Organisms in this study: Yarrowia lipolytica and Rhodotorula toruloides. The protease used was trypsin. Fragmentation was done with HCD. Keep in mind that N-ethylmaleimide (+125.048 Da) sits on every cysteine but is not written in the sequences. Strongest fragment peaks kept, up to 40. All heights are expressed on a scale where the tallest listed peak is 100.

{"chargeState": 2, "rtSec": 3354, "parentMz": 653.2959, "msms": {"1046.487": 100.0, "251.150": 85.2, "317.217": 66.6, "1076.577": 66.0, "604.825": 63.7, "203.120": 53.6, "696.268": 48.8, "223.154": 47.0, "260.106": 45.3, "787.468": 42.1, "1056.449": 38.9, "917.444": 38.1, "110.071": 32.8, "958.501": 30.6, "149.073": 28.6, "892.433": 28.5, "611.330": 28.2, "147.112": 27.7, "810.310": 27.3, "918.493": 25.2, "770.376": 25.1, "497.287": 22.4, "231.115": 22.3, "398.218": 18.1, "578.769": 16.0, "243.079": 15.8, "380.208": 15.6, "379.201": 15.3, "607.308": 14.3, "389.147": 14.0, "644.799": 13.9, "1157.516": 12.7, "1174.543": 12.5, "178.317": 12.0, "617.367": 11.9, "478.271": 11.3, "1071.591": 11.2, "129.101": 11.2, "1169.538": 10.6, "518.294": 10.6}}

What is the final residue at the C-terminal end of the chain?
Lysine [K].

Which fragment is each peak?
y1	147.112
y3	379.201
y4	478.271
y5	607.308
y6	770.376
y7	917.444
y8	1046.487
y9	1174.543
b2	260.106
b3	389.147
y1-H2O	129.101
y9-NH3	1157.516
y9-H2O++	578.769
b2-NH3	243.079
b6-H2O	810.310

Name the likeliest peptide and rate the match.
MQEFYEVTMK (99%)

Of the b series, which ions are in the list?
b2 and b3.